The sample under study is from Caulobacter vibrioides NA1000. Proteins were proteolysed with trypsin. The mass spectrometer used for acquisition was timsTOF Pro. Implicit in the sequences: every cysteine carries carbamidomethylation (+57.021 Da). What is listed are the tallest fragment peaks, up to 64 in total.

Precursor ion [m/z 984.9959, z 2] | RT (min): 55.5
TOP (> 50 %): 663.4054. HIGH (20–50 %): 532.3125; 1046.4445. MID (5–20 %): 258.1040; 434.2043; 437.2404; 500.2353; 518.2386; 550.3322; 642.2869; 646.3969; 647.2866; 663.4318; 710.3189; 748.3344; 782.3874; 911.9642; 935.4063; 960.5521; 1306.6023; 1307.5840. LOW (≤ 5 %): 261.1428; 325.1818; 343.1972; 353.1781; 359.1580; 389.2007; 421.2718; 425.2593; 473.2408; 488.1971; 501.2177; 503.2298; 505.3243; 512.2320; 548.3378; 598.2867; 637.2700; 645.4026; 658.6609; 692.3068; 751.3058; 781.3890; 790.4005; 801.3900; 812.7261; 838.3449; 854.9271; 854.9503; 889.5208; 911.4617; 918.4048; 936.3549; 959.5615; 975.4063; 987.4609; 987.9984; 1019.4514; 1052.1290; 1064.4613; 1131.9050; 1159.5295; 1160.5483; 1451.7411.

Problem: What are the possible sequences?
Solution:
  EPPILLPGAADFTEEQIE (prob. 0.99)

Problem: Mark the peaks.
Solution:
- y2 +IE, 261.1428
- y3 +Q, 389.2007
- y4 +E, 518.2386
- y5 +E, 647.2866
- y6 +T, 748.3344
- y12, 1306.6023
- b4, 437.2404
- b5 +L, 550.3322
- b6 +L, 663.4054
- b10, 959.5615
- b14, 1451.7411
- y4-H2O, 500.2353
- y4-NH3, 501.2177
- y9-NH3, 1064.4613
- b5-H2O, 532.3125
- b6-H2O, 645.4026
- int TEEQ, 488.1971

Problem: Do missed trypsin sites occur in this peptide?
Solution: None were missed.

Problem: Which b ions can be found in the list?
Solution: b4, b5, b6, b10 and b14.

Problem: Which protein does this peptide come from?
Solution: Probable GTP-binding protein EngB (engB, B8H1E7), residues 10 to 27.